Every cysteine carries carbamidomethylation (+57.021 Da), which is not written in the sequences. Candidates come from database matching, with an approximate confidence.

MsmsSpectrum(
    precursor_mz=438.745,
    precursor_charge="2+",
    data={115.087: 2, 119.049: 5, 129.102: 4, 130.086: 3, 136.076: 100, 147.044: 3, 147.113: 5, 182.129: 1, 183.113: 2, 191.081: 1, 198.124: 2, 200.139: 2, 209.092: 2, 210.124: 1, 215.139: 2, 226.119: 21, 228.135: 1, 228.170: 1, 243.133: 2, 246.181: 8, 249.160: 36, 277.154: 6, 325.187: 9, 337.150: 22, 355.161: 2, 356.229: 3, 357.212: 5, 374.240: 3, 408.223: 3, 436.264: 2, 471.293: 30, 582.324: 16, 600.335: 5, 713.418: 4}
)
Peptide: YLEPQVK
Estimated probability: 99%
Modified residues: none
Elemental formula: C41H65N9O12
Monoisotopic mass: 875.4753 Da
Share of listed intensity explained: 93%
Precursor neutral mass: 875.475 Da
Order not shown by the fragments: none
What each peak is: 147.113 [y1] | 246.181 [y2] | 374.240 [y3] | 471.293 [y4] | 600.335 [y5] | 713.418 [y6] | 357.212 [y6^2] | 277.154 [b2] | 129.102 [y1-18] | 130.086 [y1-17] | 228.170 [y2-18] | 356.229 [y3-18] | 582.324 [y5-18] | 249.160 [a2] | 198.124 [int. PQ-28] | 200.139 [int. QV-28] | 215.139 [int. LE-28] | 226.119 [int. PQ] | 228.135 [int. QV] | 243.133 [int. LE] | 325.187 [int. PQV] | 337.150 [int. EPQ-18] | 355.161 [int. EPQ] | 136.076 [immonium Y]

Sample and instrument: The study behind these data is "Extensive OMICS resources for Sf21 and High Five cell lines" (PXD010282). Organisms in this study: Spodoptera frugiperda and Trichoplusia ni. Sample details: strain: Sf21; material: cells; extract: tryptic peptides, high pH reversed-phase prefractionated; method: MaxQuant Andromeda peak list, HCD FTMS. Proteins were digested with trypsin. Where isotope peaks gave a fragment's charge, it was converted to its singly charged m/z.